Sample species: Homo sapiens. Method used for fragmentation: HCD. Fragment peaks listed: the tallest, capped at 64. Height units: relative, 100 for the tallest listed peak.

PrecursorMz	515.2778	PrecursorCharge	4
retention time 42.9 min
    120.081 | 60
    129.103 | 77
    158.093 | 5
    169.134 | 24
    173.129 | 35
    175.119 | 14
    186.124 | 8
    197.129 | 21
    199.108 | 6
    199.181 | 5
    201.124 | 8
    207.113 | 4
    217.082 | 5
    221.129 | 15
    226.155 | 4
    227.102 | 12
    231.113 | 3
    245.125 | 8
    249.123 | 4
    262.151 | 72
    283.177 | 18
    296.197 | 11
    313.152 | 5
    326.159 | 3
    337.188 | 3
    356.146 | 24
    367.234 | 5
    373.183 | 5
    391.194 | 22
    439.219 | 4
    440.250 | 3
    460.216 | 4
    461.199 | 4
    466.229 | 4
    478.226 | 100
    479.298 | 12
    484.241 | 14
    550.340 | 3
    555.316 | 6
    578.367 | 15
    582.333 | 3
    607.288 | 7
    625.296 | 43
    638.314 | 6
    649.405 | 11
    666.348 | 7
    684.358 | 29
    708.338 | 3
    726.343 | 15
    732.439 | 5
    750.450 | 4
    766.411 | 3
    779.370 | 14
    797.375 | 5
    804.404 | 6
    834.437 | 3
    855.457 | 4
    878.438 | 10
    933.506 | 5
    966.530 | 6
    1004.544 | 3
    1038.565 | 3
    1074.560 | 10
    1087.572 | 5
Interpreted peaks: F immonium 120.081, y1-17 158.093, internal PV-28 169.134, a2 173.129, y1 175.119, internal GK 186.124, internal PV 197.129, internal PE-28 199.108, b2 201.124, internal SE 217.082, internal TF-28 221.129, internal KP 226.155, internal PE 227.102, internal TF-18 231.113, y2-17 245.125, internal TF 249.123, y2 262.151, internal PGK 283.177, internal PVV 296.197, y5^2+ 313.152, internal PEE 356.146, internal PVVA 367.234, y3-18 373.183, y3 391.194, y4-18 460.216, y4-17 461.199, y4 478.226, internal PGKPV 479.298, internal KPEE 484.241, b5 555.316, internal PGKPVV 578.367, y5-18 607.288, y5 625.296, internal PEEPGK 638.314, b6-18 666.348, b6 684.358, y6-18 708.338, y6 726.343, y7-18 779.370, y7 797.375, y8-18 878.438, b9 966.530, y10-18 1074.560
Possible sequences:
1. SLKPEEPGKPVVATFSESR (almost certain)
Mods: none | Formula: C91H148N24O30 | Intensity explained: 81% | Protein match: SIGLEC family-like protein 1 (SIGLECL1, Q8N7X8) | Species: Homo sapiens | Neutral mass: 2057.082 Da | Order not fixed by the main ion series: S1-L2, K3-E5, P7-K9, P10-V12